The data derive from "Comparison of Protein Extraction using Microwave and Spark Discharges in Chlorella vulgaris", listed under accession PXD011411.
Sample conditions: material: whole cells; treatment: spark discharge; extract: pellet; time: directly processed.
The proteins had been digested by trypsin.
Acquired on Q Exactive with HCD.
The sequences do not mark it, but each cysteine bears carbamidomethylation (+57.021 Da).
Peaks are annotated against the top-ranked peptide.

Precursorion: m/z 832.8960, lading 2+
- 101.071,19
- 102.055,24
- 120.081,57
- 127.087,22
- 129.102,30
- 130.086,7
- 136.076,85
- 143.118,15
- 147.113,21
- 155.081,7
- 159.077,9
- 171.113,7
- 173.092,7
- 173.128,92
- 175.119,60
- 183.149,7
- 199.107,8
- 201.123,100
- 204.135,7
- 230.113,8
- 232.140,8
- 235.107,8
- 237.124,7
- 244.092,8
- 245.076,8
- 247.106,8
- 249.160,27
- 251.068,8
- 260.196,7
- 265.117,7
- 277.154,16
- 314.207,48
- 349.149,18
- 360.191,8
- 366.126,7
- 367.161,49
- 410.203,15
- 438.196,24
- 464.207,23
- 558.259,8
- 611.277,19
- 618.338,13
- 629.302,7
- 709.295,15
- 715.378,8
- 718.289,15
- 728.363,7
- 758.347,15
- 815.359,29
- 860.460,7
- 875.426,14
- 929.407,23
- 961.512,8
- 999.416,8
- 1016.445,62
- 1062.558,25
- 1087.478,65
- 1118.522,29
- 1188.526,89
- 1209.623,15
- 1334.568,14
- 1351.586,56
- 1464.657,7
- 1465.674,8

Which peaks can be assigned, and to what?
{"imm(F)": 120.081, "imm(Y)": 136.076, "internal TA-H2O": 155.081, "internal AS": 159.077, "internal TA": 173.092, "a2": 173.128, "y1": 175.119, "b2": 201.123, "internal FS": 235.107, "internal YT-CO": 237.124, "internal YT-H2O": 247.106, "internal IY-CO": 249.160, "internal YT": 265.117, "internal IY": 277.154, "b3": 314.207, "y4": 464.207, "y5": 611.277, "y6": 758.347, "y7": 815.359, "y8": 929.407, "y9-NH3": 999.416, "y9": 1016.445, "y10": 1087.478, "y11": 1188.526, "y12-NH3": 1334.568, "y12": 1351.586, "y13": 1464.657}

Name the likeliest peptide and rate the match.
SIIYTASNGFFSSDR, probability 99%

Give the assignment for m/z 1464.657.
m/z 1464.657 is labelled y13, which refers to the last 13 residues (IYTASNGFFSSDR), charge 1+.

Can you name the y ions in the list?
y1, y4, y5, y6, y7, y8, y9, y10, y11, y12 and y13.

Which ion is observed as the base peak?
The peak at m/z 201.123 is the ion b2, which here means the first 2 residues (SI), charge 1+.